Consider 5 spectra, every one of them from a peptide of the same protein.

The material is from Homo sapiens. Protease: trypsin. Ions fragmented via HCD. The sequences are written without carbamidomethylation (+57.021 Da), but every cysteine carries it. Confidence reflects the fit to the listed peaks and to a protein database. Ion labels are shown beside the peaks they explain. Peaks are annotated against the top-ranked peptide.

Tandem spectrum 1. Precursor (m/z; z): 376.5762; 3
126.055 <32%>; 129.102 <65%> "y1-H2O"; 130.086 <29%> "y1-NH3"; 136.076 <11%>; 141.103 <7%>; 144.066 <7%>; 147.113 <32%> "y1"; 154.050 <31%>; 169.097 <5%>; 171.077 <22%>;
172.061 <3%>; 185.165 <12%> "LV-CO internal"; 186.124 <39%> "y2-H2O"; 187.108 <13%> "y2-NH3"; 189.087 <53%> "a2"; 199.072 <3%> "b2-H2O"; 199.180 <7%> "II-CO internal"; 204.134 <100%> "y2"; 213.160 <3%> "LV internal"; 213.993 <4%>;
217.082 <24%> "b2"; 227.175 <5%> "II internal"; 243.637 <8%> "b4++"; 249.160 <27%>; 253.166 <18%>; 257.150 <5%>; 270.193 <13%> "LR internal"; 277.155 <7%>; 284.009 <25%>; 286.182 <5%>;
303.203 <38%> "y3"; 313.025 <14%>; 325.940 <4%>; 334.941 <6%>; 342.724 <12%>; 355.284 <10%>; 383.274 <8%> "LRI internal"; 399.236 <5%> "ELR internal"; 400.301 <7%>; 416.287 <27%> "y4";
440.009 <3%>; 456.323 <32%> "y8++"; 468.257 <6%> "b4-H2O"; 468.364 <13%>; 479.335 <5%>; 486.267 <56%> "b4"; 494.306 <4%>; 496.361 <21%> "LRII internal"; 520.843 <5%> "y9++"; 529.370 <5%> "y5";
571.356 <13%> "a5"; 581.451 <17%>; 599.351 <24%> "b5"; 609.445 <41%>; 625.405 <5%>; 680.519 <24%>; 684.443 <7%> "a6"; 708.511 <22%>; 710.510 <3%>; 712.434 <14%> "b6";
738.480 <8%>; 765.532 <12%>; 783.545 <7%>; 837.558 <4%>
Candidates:
1. SELRIILVGK | near certain

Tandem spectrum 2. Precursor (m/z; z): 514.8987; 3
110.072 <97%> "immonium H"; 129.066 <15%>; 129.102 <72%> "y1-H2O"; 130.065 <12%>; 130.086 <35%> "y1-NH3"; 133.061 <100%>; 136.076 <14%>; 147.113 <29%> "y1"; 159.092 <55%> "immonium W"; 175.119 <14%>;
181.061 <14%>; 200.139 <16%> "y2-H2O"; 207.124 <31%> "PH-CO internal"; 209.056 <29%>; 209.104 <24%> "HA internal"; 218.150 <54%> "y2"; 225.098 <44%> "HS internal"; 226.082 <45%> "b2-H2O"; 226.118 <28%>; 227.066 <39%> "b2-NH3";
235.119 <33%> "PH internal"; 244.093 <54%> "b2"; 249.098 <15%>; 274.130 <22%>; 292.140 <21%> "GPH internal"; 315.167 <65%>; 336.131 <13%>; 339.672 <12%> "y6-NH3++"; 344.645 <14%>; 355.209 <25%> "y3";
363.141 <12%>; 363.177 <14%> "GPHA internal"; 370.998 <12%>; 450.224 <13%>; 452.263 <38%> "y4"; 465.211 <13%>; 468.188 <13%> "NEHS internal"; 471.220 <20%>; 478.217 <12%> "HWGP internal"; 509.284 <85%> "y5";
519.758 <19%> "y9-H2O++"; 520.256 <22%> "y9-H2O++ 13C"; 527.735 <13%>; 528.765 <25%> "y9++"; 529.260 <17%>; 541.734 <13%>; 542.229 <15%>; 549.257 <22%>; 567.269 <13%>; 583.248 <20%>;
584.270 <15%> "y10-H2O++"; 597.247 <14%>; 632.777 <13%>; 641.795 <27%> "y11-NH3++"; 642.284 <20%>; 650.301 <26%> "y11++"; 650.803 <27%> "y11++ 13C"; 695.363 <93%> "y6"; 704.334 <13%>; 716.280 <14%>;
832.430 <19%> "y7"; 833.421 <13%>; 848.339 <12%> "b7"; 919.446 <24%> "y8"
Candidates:
1. DQNEHSHWGPHAK | near certain

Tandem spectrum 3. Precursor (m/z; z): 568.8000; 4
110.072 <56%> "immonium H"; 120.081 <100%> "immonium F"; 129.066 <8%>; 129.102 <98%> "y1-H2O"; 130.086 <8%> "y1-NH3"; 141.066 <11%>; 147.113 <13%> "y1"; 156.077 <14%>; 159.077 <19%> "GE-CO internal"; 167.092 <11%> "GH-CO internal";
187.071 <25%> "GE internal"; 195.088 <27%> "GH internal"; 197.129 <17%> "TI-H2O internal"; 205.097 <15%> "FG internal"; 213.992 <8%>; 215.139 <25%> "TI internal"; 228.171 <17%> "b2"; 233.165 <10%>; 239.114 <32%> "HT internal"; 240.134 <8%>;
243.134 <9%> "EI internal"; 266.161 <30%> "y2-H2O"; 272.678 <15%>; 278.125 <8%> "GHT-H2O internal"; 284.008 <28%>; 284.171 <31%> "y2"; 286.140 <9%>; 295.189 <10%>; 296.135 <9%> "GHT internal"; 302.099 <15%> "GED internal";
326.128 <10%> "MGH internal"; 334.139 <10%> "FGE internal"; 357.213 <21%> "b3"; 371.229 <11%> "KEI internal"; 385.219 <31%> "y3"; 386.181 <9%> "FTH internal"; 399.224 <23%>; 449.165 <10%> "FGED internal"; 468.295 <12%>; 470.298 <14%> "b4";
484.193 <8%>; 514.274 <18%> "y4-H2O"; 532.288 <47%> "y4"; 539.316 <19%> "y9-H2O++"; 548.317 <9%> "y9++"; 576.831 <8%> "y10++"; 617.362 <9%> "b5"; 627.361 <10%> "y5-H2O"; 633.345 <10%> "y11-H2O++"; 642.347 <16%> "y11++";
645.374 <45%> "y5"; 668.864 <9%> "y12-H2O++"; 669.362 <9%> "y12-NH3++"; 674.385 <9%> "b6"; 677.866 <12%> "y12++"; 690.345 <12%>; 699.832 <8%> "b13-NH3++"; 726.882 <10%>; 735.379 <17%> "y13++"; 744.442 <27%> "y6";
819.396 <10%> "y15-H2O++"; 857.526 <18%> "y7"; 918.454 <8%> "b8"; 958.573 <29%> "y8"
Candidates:
1. VKEIFGEDAMGHTIVLFTHK | near certain

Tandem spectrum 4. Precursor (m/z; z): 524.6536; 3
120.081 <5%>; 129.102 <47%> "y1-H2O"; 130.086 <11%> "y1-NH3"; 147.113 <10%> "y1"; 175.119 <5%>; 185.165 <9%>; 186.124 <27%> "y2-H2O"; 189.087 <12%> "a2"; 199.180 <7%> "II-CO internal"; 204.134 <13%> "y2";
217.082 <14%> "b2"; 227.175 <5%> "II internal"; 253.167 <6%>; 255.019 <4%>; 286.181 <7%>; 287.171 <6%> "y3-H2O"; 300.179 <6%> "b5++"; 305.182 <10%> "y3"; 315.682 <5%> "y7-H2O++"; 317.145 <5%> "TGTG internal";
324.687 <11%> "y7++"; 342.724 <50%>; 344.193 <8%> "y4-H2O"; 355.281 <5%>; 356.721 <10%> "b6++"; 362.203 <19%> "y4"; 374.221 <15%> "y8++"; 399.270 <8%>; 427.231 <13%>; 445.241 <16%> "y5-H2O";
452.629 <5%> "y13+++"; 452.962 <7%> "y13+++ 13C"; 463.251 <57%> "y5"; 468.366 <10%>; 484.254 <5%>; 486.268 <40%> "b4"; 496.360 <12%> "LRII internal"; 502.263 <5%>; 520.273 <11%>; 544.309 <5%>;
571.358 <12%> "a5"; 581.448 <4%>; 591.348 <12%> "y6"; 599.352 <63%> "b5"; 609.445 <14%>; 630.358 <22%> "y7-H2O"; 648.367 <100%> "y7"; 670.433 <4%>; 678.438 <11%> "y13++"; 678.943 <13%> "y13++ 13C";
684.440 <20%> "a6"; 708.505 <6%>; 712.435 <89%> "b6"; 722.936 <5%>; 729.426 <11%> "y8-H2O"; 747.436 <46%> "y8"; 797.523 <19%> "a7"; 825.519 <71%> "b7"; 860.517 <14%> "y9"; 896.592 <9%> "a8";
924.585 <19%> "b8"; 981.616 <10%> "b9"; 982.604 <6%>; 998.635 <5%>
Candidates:
1. SELRIILVGKTGTGK | near certain

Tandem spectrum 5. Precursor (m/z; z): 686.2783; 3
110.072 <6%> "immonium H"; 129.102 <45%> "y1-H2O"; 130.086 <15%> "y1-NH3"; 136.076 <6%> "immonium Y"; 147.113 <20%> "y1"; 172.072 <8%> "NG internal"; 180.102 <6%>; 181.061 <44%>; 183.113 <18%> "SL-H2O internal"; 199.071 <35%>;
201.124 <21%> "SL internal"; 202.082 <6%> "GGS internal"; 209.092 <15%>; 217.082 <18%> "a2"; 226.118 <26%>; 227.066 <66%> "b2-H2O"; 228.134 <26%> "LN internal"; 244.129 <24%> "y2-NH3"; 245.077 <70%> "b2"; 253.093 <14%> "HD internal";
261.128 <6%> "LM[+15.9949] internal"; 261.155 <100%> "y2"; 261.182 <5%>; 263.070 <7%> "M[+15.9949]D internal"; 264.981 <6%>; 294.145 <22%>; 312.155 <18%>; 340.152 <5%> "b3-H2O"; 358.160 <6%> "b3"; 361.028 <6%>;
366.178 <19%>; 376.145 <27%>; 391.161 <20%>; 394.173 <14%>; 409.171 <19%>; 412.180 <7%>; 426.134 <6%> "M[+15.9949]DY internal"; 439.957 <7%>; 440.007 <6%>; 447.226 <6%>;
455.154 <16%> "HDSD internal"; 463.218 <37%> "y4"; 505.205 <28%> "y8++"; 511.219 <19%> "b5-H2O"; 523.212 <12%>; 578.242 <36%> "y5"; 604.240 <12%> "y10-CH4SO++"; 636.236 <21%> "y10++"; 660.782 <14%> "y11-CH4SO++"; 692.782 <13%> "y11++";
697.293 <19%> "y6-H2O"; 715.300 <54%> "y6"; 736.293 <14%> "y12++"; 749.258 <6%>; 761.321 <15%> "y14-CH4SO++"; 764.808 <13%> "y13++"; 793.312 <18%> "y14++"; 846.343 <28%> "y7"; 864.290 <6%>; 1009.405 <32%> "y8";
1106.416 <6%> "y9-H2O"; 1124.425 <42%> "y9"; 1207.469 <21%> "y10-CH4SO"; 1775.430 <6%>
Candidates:
1. EDLNGGSLM[+15.9949]DYMHDSDNK | near certain

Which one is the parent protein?
GTPase IMAP family member 2 (GIMAP2, Q9UG22).

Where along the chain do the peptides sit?
DQNEHSHWGPHAK (2-14), SELRIILVGK (21-30), SELRIILVGKTGTGK (21-35), VKEIFGEDAMGHTIVLFTHK (129-148), EDLNGGSLMDYMHDSDNK (149-166).

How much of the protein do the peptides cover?
Coverage: 66 of 337 residues, 20%.